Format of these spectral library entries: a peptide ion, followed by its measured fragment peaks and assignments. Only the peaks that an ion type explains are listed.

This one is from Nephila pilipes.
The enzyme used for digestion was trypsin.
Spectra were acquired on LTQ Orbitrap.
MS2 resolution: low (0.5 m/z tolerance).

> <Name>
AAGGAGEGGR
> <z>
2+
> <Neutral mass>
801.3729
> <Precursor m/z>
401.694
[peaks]
143.02 = 12 b2
200.09 = 3 b3
229.22 = 3 a4
232.17 = 3 y2
257.03 = 11 b4
289.23 = 23 y3
300.12 = 10 a5
328.10 = 53 b5
330.59 = 47 y8(2+)
366.11 = 20 y9(2+)
385.33 = 8 b6
392.78 = 67 parent-H2O(2+)
418.31 = 9 y4
475.22 = 85 y5
476.30 = 8 y5+i
496.29 = 5 b7-H2O
514.29 = 7 b7
546.28 = 19 y6
603.48 = 13 y7
604.37 = 2 y7+i
660.42 = 100 y8
661.54 = 11 y8+i
Est. probability: 99%

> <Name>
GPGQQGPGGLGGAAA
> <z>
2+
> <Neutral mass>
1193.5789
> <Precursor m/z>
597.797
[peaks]
340.16 = 21 b4
346.16 = 24 y5
451.19 = 15 b5-NH3
459.35 = 7 y6
468.18 = 60 b5
516.21 = 11 y7
525.16 = 26 b6
588.82 = 74 parent-H2O(2+)
670.40 = 29 y9
679.23 = 11 b8
727.35 = 100 y10
736.36 = 8 b9
831.44 = 18 b10-H2O
849.37 = 76 b10
855.39 = 48 y11
906.33 = 19 b11
963.40 = 12 b12
1016.42 = 10 b13-H2O
1034.34 = 72 b13
Est. probability: 99%